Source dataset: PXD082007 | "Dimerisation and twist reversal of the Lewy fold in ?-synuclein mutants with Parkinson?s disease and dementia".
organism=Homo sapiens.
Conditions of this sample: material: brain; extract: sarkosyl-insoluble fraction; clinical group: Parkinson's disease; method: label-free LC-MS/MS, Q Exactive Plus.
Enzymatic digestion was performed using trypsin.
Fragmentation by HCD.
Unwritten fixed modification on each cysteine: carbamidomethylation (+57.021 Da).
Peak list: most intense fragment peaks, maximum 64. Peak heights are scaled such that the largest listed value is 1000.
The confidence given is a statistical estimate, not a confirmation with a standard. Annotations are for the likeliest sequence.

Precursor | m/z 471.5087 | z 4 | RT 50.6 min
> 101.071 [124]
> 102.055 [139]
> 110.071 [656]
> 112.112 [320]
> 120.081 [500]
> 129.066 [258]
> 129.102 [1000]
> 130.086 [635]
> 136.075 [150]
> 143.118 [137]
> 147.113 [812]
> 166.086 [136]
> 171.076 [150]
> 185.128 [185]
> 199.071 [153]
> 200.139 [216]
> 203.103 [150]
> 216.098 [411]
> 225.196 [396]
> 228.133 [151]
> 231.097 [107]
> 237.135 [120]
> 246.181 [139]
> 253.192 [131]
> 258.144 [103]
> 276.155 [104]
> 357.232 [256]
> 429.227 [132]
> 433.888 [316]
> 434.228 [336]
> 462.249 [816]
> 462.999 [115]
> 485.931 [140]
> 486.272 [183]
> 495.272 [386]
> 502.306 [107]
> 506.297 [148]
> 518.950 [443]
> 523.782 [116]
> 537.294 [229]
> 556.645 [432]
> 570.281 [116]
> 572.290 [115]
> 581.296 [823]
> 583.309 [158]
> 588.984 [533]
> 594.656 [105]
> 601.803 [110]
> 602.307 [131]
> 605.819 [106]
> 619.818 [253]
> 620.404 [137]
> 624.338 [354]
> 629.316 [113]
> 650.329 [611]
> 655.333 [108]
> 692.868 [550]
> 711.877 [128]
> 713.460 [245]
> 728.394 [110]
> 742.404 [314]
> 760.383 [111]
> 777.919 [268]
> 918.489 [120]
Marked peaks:
ion	m/z
y_1-H2O	129.102
y_11+++	462.249
y_1	147.113
H immonium	110.071
y_1-NH3	130.086
y_11++	692.868
y_13+++	518.950
y_14+++	556.645
b_2	216.098
y_12+++	495.272
y_10++	624.338
y_12++	742.404
y_13++	777.919
internal NL-CO	200.139
internal LA	185.128
b_2-NH3	199.071
internal NL	228.133
Y immonium	136.075
y_4	506.297
E immonium	102.055
y_2	246.181
internal VH	237.135
y_8++	502.306
y_15+++	594.656
Sequence: TNLAVHEDKNRVPYVK
Confidence in the match: 0.99
PTMs: none
Molecular formula: C83H135N25O25
Calculated monoisotopic mass: 1882.0061 Da
Precursor mass error: -0.2 ppm
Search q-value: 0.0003
Taxon: Homo sapiens
Precursor neutral mass: 1882.006 Da